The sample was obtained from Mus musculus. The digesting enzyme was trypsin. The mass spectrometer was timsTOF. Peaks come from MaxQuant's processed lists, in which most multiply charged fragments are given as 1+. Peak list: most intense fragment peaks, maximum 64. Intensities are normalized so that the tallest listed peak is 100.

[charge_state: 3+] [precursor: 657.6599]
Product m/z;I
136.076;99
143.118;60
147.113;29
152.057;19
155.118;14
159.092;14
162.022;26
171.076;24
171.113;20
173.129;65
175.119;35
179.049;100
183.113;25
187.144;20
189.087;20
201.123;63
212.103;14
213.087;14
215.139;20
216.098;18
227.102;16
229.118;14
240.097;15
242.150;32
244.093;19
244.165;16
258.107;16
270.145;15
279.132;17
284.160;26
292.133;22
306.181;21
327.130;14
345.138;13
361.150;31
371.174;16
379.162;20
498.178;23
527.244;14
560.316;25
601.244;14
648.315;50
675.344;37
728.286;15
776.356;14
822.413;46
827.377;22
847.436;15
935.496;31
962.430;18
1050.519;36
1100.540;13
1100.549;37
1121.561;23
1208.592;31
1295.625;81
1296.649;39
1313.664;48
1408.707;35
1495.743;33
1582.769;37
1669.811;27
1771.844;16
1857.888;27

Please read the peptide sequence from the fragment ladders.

The precursor, m/z 657.6599 with charge state 3+, has neutral mass 1969.958 Da.

y fragments, read from the C-terminus, starting with one water and one proton (19.018):
y1 147.113: +128.095 = K
y(n) 560.316: +413.203 = an unassigned stretch
y(n) 675.344: +115.028 = D
y(n) 822.413: +147.069 = F
y(n) 935.496: +113.083 = L/I
y(n) 1050.519: +115.023 = D
y(n) 1121.561: +71.042 = A
y(n) 1208.592: +87.031 = S
y(n) 1295.625: +87.033 = S
y(n) 1408.707: +113.082 = L/I
y(n) 1495.743: +87.036 = S
y(n) 1582.769: +87.026 = S
y(n) 1669.811: +87.042 = S
y(n) 1857.888: +188.077 = a gap that fits G + M, or S + T (order open)
Delta mass, final y ion to intact peptide (MH+): 113.08 = L/I

Reading, N- to C-terminus: L[gap 188.077]SSSLSSADLFD[gap 413.203]K (unresolved stretches are given as masses). L = Leu or Ile.

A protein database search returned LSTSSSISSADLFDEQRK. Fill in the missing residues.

ST weighs 188.080, for the gap of 188.077.
EQR weighs 413.202, for the gap of 413.203.
The peptide's calculated mass is 1969.959 Da.

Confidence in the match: 99%
Peaks accounted for:
147.113	y1 +K
560.316	y4 +EQR
675.344	y5 +D
822.413	y6 +F
935.496	y7 +L
1050.519	y8 +D
1121.561	y9 +A
1208.592	y10 +S
1295.625	y11 +S
648.315	y11++
1408.707	y12 +I
1495.743	y13 +S
1582.769	y14 +S
1669.811	y15 +S
1857.888	y17 +ST
201.123	b2 +LS
183.113	b2-H2O
284.160	b3-H2O
173.129	a2
171.076	int(ST-H2O)
189.087	int(ST)
229.118	int(DL)
240.097	int(EQ-H2O)
258.107	int(EQ)